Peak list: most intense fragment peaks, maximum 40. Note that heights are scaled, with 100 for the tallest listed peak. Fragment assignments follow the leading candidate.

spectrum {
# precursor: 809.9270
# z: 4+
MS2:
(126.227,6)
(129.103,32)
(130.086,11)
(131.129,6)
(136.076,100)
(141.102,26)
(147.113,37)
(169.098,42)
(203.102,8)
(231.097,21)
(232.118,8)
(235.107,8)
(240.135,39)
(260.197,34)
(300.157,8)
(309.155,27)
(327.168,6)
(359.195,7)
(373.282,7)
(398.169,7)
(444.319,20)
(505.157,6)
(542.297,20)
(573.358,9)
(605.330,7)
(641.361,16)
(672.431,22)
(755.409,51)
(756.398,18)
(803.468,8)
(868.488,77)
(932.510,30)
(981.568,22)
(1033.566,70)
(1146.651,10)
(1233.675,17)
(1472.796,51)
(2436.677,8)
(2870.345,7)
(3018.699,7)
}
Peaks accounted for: 147.113 (y_1), 260.197 (y_2), 373.282 (y_3), 444.319 (y_4), 573.358 (y_5), 672.431 (y_6), 803.468 (y_7), 932.510 (y_8), 1033.566 (y_9), 1146.651 (y_10), 1233.675 (y_11), 1472.796 (y_14), 542.297 (b_6), 641.361 (b_7), 755.409 (b_8), 868.488 (b_9), 981.568 (b_10), 605.330 (b_13++), 129.103 (y_1-H2O), 130.086 (y_1-NH3), 169.098 (b_2-NH3), 203.102 (internal TE-CO), 231.097 (internal TE), 235.107 (internal AY), 240.135 (internal APA), 300.157 (internal GEI), 327.168 (internal PAAS), 398.169 (internal AYY), 136.076 (Imm-Y)
Ranked matches:
1. KGGGEIVNLLGNGSAYYAPAASLTEMVEAILK (99%)
Mods: none
Theoretical neutral mass: 3235.6799 Da
Explained intensity: 86%
Precursor neutral mass: 3235.679 Da

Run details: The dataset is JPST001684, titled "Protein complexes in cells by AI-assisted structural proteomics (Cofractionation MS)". The analysed material came from Bacillus subtilis subsp. subtilis str. 168. The sample: strain: 168. Proteins were proteolysed with trypsin. Spectra from Q Exactive.